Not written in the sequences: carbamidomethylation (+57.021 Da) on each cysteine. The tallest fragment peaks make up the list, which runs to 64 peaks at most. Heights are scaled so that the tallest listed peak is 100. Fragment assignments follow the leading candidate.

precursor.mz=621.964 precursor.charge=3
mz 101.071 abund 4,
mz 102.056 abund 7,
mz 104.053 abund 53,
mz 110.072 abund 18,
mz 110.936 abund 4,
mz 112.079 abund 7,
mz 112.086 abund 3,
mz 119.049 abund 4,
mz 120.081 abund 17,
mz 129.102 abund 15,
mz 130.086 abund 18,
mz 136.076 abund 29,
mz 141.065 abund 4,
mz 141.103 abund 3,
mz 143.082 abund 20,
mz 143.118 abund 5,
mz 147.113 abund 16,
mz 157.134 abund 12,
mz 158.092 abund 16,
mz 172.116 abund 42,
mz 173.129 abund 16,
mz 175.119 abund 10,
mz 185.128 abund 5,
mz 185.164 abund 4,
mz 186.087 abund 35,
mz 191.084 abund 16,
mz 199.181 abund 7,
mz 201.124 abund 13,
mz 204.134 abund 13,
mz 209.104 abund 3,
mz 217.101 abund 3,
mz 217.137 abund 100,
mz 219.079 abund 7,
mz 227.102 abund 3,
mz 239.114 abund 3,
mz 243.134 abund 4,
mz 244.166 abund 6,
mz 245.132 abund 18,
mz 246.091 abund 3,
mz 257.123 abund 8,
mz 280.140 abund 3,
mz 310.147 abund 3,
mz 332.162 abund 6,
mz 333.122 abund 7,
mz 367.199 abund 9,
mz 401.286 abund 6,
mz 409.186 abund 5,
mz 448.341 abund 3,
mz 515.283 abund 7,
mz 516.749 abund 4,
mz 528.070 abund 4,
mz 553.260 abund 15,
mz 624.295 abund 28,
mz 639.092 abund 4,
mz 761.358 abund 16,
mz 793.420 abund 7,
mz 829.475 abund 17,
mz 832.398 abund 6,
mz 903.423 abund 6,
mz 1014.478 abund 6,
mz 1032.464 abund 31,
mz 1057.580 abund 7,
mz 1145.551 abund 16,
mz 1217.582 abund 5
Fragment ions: [(147.113, "y1 +K"), (204.134, "y2 +G"), (367.199, "y3 +Y"), (553.260, "y5 +GE"), (624.295, "y6 +A"), (761.358, "y7 +H"), (903.423, "y9 +AA"), (1032.464, "y10 +E"), (516.749, "y10(2+)"), (1145.551, "y11 +I"), (245.132, "b2 +ML"), (332.162, "b3 +S"), (832.398, "b8"), (129.102, "y1-H2O"), (130.086, "y1-NH3"), (1014.478, "b10-H2O"), (217.137, "a2"), (143.082, "internal-AA"), (157.134, "internal-AI-CO"), (158.092, "internal-NA-CO"), (173.129, "internal-LS-CO"), (185.128, "internal-AI"), (186.087, "internal-NA"), (191.084, "internal-SM-CO"), (201.124, "internal-LS"), (209.104, "internal-AH"), (219.079, "internal-SM"), (243.134, "internal-IE"), (246.091, "internal-MN"), (257.123, "internal-NAA"), (280.140, "internal-AAH"), (333.122, "internal-SMN"), (102.056, "imm E"), (104.053, "imm M"), (110.072, "imm H"), (136.076, "imm Y")]
What it could be:
  MLSMNAAIEAAHAGEYGK (very strong)
Intensity explained: 75% | Backbone bonds with an ion: 11 of 17 | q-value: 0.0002 | Protein match: Methyl-accepting chemotaxis protein (TPE_1165, S5ZU23) | Order not fixed by the main ion series: M1-L2, M4-A7, G14-E15

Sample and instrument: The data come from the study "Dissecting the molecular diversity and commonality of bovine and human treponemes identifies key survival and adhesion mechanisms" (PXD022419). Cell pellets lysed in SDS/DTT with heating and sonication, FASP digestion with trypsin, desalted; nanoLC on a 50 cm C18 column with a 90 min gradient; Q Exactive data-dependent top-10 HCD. Experimental condition: organism: Treponema pedis; material: cell pellet. The protease used was trypsin. What were the spectra measured on? Q Exactive.